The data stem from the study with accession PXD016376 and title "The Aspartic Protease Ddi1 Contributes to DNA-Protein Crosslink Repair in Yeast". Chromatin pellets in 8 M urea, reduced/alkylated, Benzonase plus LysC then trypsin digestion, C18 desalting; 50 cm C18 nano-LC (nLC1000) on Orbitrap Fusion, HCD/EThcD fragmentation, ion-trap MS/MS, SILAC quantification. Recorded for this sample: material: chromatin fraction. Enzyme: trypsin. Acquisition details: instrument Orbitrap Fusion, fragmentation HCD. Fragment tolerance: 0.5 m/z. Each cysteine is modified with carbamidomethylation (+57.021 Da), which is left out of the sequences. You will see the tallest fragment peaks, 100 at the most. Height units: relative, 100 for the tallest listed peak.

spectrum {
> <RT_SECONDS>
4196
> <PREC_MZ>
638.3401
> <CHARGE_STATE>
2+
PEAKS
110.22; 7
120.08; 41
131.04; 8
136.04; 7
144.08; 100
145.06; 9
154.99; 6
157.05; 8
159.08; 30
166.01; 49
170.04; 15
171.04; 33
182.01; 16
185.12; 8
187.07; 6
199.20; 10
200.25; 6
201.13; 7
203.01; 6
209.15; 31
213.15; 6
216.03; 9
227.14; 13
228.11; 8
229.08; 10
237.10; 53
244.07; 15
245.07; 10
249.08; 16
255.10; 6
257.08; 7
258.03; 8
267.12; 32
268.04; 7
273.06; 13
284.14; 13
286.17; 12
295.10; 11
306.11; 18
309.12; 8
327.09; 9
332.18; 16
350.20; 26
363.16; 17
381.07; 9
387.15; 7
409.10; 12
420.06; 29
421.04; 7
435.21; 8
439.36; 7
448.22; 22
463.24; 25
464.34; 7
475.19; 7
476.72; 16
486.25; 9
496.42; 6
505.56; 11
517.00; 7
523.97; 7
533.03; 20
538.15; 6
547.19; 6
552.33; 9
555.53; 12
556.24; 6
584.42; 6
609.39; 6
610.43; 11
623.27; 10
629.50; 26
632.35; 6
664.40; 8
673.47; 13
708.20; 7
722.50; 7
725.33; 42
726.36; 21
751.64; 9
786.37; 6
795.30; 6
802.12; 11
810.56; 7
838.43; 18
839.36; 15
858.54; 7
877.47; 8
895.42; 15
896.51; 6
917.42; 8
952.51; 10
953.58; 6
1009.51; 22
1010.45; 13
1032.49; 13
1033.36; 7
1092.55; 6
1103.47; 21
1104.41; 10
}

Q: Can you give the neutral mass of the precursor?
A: Mass (neutral) 1274.666 Da, computed as (m/z − 1.00728) × 2.

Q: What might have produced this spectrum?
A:
1) HVLIFDLGGGTF (near certain)

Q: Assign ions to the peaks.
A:
mz,ion
120.08,immonium F
166.01,y1
209.15,a2
237.10,b2
249.08,y2-H2O
267.12,y2
306.11,y3-H2O
332.18,b3-H2O
350.20,b3
363.16,y4-H2O or b6(2+)
381.07,y4
435.21,a4
463.24,b4
464.34,b4+i
610.43,b5
629.50,precursor-H2O(2+)
725.33,b6
726.36,b6+i
795.30,y8-H2O
838.43,b7
877.47,b8-H2O
895.42,b8
896.51,b8+i
952.51,b9
953.58,b9+i
1009.51,b10
1010.45,b10+i
1092.55,b11-H2O